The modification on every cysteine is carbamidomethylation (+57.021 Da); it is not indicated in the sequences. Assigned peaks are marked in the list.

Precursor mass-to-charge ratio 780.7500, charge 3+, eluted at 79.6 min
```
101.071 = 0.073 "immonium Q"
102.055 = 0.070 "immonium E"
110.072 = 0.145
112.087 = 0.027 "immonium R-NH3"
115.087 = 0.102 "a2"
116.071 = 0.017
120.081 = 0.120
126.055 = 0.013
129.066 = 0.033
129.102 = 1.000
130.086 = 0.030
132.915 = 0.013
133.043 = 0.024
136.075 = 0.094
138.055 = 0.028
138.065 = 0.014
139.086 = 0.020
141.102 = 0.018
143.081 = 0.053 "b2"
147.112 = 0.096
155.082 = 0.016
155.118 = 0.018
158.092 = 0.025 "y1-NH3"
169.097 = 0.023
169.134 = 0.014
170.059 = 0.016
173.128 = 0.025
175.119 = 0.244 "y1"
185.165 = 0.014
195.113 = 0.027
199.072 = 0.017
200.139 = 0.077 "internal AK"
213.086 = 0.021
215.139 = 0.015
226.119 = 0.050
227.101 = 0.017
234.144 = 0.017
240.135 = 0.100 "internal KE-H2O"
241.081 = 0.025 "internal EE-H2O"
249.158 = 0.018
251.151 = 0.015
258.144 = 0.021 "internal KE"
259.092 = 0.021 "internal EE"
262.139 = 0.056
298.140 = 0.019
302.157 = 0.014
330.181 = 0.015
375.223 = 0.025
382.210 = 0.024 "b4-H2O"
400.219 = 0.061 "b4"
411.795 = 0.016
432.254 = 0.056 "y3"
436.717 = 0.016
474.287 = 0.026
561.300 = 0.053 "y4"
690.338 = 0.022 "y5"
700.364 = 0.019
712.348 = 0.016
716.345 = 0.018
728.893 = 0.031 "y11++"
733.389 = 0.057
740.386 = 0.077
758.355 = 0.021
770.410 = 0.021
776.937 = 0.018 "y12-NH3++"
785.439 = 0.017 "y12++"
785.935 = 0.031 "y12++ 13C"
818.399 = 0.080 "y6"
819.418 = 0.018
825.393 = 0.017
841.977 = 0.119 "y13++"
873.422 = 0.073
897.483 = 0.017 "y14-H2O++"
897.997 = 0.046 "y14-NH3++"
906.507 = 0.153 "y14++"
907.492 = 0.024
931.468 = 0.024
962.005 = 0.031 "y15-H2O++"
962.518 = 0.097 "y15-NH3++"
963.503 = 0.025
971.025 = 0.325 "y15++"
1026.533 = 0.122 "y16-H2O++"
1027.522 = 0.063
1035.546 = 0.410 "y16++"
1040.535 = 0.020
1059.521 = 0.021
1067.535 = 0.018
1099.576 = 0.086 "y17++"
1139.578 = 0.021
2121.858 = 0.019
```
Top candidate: AAKEEELLRLQQLQEEKER
ID confidence: 0.90
Close rivals: none found
Mods: none
Molecular formula: C99H170N30O35
Monoisotopic mass: 2339.2445 Da
Explained intensity: 49%
Cleavages seen: 12 of 18
Protein: Differentially expressed in FDCP 6 homolog (DEF6, Q9H4E7)
Observed mass: 2339.228 Da
Order not fixed by the main ion series: R9-L13, K17-E18

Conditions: Sample origin: Homo sapiens. Recorded for this sample: material: peripheral blood mononuclear cells; treatment: inflammatory stimulation; extract: cytoplasmic protein fraction; method: Q Exactive, shotgun LC-MS/MS. Digestion of the proteins employed trypsin. Fragmentation: HCD.